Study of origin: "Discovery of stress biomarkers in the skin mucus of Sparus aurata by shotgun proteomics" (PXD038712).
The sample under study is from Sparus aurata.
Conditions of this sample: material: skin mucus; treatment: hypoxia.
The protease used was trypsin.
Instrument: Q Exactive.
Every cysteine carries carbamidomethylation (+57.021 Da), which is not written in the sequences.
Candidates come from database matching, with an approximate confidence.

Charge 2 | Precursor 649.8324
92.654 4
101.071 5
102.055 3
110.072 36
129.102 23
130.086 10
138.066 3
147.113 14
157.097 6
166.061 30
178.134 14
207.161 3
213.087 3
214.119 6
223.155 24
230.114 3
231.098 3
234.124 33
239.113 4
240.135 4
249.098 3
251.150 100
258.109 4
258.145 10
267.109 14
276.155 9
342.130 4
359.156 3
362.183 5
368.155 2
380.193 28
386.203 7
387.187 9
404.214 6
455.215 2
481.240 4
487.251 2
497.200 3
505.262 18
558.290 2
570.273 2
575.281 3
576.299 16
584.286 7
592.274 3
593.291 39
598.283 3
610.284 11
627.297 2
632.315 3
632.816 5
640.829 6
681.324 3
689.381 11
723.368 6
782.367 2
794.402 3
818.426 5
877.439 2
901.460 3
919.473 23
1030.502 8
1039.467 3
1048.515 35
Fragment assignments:
y1	147.113
y2	276.155
y3	404.214
y4	505.262
y5	576.299
y6	689.381
y7	818.426
y8	919.473
y9	1048.515
y10²⁺	593.291
b2	251.150
b3	380.193
b4	481.240
b5	610.284
b6	723.368
b7	794.402
y1-H2O	129.102
y1-NH3	130.086
y2-H2O	258.145
y3-H2O	386.203
y3-NH3	387.187
y4-H2O	487.251
y5-H2O	558.290
y8-H2O	901.460
y9-H2O	1030.502
y10-H2O²⁺	584.286
b5-H2O	592.274
b8-H2O	877.439
a2	223.155
prec-H2O²⁺	640.829
internal ET-H2O	213.087
internal TQ	230.114
internal ET	231.098
internal HE-CO	239.113
internal HE-H2O	249.098
internal QE	258.109
internal HE	267.109
internal TQE	359.156
internal HET	368.155
internal HETE	497.200
imm(Q)	101.071
imm(E)	102.055
imm(H)	110.072
Peptide: LHETEIATQEK
Probability correct: 99%
Precursor error: -0.9 ppm; Share of listed intensity explained: 79%; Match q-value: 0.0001; From protein: Plectin b (LOC115567390, A0A671WSJ2); Protein's organism: Sparus aurata; Precursor neutral mass: 1297.650 Da; Order not fixed by the main ion series: none